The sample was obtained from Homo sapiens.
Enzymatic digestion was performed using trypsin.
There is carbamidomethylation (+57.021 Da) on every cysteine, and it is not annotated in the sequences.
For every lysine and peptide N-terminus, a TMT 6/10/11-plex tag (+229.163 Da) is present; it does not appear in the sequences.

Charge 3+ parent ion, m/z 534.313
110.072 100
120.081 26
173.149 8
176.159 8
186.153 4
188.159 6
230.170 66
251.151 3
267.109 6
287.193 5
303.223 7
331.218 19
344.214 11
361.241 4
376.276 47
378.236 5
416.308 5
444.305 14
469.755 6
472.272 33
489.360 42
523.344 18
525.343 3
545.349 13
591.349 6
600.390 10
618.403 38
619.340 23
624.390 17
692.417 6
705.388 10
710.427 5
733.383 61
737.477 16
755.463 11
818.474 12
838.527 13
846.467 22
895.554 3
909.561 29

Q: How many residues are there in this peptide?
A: Residue count: 9.

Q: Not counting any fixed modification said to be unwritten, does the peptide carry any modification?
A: Modifications to report: none.

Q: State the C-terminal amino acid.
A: Lysine, i.e. K.

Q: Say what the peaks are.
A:
110.07 Imm-H
120.08 Imm-F
230.17 tag ion
251.15 int(LH)
267.11 int(HE)
344.21 b1
376.28 y1
378.24 y4++
472.27 b2
489.36 y2
591.35 a3
600.39 y3-H2O
618.40 y3
619.34 b3
705.39 a4
733.38 b4
755.46 y4
818.47 a5
846.47 b5

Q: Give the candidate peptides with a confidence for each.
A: NQFNLHELK (very high)

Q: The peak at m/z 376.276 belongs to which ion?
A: The ion y1 gives the peak at m/z 376.276; it corresponds to the last residue (K), charge 1+.

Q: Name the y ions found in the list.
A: y1, y2, y3 and y4.

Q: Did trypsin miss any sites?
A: Missed sites: 0.